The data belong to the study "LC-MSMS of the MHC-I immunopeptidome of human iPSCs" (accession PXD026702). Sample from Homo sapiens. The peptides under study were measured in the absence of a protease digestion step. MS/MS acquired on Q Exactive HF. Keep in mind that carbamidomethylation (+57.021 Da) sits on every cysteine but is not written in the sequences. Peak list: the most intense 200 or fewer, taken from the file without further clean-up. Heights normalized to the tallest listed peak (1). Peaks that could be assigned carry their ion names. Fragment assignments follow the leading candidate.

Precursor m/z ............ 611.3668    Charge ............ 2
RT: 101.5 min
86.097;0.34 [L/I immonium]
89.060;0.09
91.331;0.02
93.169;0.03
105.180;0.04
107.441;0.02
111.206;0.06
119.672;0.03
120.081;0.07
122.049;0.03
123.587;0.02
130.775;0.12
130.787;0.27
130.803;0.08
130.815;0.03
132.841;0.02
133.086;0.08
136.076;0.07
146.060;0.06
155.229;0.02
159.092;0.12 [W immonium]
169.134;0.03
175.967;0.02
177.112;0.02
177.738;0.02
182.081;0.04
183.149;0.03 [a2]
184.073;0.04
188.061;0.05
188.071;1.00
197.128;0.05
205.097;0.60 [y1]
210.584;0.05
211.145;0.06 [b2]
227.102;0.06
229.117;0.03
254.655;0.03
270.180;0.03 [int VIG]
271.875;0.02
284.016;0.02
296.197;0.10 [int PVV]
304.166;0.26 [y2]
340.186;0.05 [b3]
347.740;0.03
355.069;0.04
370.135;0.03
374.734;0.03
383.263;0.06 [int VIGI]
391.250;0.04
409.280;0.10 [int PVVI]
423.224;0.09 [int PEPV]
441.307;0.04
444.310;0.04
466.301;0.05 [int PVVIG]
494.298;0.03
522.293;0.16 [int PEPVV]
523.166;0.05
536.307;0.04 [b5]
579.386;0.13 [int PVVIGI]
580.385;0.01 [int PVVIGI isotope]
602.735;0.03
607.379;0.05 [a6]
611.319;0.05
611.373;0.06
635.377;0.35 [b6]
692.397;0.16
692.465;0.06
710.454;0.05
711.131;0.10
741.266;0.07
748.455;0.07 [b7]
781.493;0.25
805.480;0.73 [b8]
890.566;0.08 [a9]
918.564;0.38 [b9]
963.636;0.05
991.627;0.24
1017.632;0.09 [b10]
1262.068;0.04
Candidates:
1. IPEPVVIGIVW (prob. 99%)
Modifications: none | Formula: C61H96N12O14 | Calculated monoisotopic mass: 1220.7169 Da | Explained intensity: 49% | Bonds covered: 8 of 10 | From protein: eIF5-mimic protein 2 (BZW1, Q7L1Q6) | Protein positions: 287-297 | Precursor neutral mass: 1220.719 Da